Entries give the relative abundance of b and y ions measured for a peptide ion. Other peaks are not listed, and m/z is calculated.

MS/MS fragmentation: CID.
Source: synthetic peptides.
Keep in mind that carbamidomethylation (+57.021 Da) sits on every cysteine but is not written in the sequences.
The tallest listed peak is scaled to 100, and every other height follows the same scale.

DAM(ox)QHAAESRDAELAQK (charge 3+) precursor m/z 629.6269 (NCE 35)
```
509.270: 100% = y9^2
713.358: 49% = y13^2
870.341: 35% = b8
777.387: 29% = y14^2
714.794: 24% = b13^2
806.855: 22% = b15^2
644.828: 20% = y12^2
771.336: 20% = b14^2
599.224: 12% = b5
850.905: 12% = y15^2
459.293: 10% = y4
573.791: 10% = y10^2
614.754: 8% = b11^2
774.399: 8% = y7
659.372: 6% = y6
670.261: 6% = b6
334.107: 4% = b3
557.241: 4% = b10^2
741.298: 4% = b7
346.208: 2% = y3
588.335: 2% = y5
650.273: 2% = b12^2
```

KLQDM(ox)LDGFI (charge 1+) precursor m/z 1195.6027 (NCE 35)
```
1064.508: 100% = b9
860.418: 96% = b7
485.272: 24% = b4
745.391: 13% = b6
917.440: 11% = b8
1067.508: 10% = y9
711.338: 8% = y6
954.424: 6% = y8
632.307: 3% = b5
370.245: 2% = b3
826.365: 2% = y7
564.303: 1% = y5
```

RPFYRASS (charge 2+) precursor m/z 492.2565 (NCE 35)
```
827.405: 100% = y7
439.735: 42% = b7^2
414.206: 40% = y7^2
360.701: 35% = b5^2
254.161: 14% = b2
730.352: 14% = y6
564.293: 11% = b4
396.219: 8% = b6^2
583.283: 8% = y5
401.230: 7% = b3
193.082: 4% = y2
420.220: 2% = y4
791.431: 1% = b6
```

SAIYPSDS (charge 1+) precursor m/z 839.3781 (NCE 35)
```
405.162: 100% = y4
568.225: 41% = y5
734.336: 16% = b7
681.309: 10% = y6
435.224: 5% = b4
272.160: 3% = b3
532.277: 2% = b5
619.309: 2% = b6
752.346: 2% = y7
```

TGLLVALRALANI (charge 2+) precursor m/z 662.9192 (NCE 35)
```
1008.656: 100% = b10
597.372: 89% = b12^2
612.395: 64% = y12^2
540.350: 38% = b11^2
1079.693: 38% = b11
317.182: 26% = y3
841.525: 14% = y8
824.535: 13% = b8
583.885: 11% = y11^2
895.572: 11% = b9
484.313: 10% = b5
555.350: 10% = b6
246.145: 9% = y2
504.832: 9% = b10^2
527.343: 9% = y10^2
770.488: 7% = y7
940.594: 6% = y9
501.303: 5% = y5
385.245: 4% = b4
430.266: 4% = y4
272.160: 3% = b3
657.404: 3% = y6
329.206: 2% = y6^2
412.771: 2% = b8^2
448.290: 2% = b9^2
1193.736: 2% = b12
668.434: 1% = b7
1053.678: 1% = y10
```

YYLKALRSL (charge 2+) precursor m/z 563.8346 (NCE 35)
```
687.451: 100% = y6
327.134: 90% = b2
800.535: 87% = y7
559.356: 64% = y5
400.771: 55% = y7^2
488.319: 45% = y4
454.771: 34% = b7^2
482.303: 32% = y8^2
440.218: 21% = b3
498.287: 21% = b8^2
375.235: 15% = y3
639.350: 13% = b5
344.229: 12% = y6^2
752.434: 7% = b6
376.721: 3% = b6^2
219.134: 2% = y2
568.313: 2% = b4
908.535: 2% = b7
963.599: 2% = y8
```

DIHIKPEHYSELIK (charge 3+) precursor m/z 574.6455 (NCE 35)
```
678.880: 100% = y11^2
747.409: 82% = y12^2
731.870: 64% = b12^2
366.177: 46% = b3
752.419: 43% = y6
788.412: 39% = b13^2
622.338: 32% = y10^2
445.243: 29% = y7^2
558.290: 25% = y9^2
675.328: 21% = b11^2
1115.573: 21% = y9
479.261: 18% = b4
485.759: 18% = b8^2
589.356: 18% = y5
251.665: 14% = y4^2
373.281: 11% = y3
567.291: 7% = b9^2
889.478: 7% = y7
833.452: 4% = b7
```

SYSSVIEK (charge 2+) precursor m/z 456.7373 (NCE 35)
```
662.372: 100% = y6
251.103: 30% = b2
575.340: 7% = y5
338.135: 3% = b3
389.239: 2% = y3
413.221: 2% = y7^2
766.362: 2% = b7
276.155: 1% = y2
488.308: 1% = y4
```

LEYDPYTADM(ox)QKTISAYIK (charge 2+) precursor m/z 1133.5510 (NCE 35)
```
873.443: 100% = y15^2
1012.488: 16% = y17^2
1068.452: 14% = b9
1198.650: 11% = y10
581.329: 9% = y5
1384.714: 9% = y12
795.461: 8% = y7
930.956: 8% = y16^2
1051.615: 8% = y9
1485.762: 8% = y13
743.385: 7% = y13^2
1313.677: 7% = y11
882.388: 6% = b7
953.425: 6% = b8
1745.878: 6% = y15
781.340: 5% = b6
923.556: 5% = y8
1077.009: 5% = y18^2
1685.773: 5% = b14
694.413: 4% = y6
922.425: 4% = b16^2
521.224: 3% = b4
1003.956: 3% = b17^2
1060.498: 3% = b18^2
1215.487: 3% = b10
1471.641: 3% = b12
423.260: 2% = y3
494.297: 2% = y4
786.848: 2% = b13^2
843.390: 2% = b14^2
1343.546: 2% = b11
1572.689: 2% = b13
1843.842: 2% = b16
1772.805: 1% = b15
```

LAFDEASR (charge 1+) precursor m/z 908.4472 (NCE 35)
```
462.231: 100% = y4
333.188: 13% = y3
577.258: 9% = y5
647.304: 7% = b6
724.326: 7% = y6
734.336: 5% = b7
795.363: 4% = y7
576.266: 3% = b5
447.224: 2% = b4
```